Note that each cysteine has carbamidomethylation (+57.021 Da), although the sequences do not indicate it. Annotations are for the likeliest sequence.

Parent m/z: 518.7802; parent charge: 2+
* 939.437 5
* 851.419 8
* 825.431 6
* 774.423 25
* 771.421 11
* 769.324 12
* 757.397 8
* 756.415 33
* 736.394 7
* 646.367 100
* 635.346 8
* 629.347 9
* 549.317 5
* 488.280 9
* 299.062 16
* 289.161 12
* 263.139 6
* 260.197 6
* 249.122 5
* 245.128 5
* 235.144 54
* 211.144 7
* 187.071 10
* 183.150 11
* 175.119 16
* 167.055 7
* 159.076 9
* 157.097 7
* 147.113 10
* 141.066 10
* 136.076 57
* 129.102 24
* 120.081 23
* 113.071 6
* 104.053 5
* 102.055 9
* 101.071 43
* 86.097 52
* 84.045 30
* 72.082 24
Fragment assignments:
- immonium V, 72.08
- immonium Q-17, 84.05
- immonium L/I, 86.10
- immonium Q, 101.07
- immonium F, 120.08
- immonium Y, 136.08
- y1, 175.12
- a2, 235.14
- b2-18, 245.13
- b2, 263.14
- y2, 289.16
- y4, 549.32
- y5-17, 629.35
- y5, 646.37
- y6-17, 757.40
- y6, 774.42
Candidate: YVQPFLNR [near certain]
Formula: C49H73N13O12 | Monoisotopic mass: 1035.5502 Da | Share of listed intensity explained: 66% | Backbone bonds with an ion: 5 of 7 | From protein: GPI-anchor transamidase component PIGS (Pigs, Q5XI31) | Position in protein: 254-261 | Organism: Rattus norvegicus | Observed mass: 1035.546 Da | Residues the ladder does not order: Y1-V2, F5-L6

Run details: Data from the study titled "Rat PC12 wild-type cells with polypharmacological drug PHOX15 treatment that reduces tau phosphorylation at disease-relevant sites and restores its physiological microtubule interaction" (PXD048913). Sample organism: Rattus norvegicus. The peptides come from proteins digested with trypsin. The mass spectrometer used for acquisition was Q Exactive.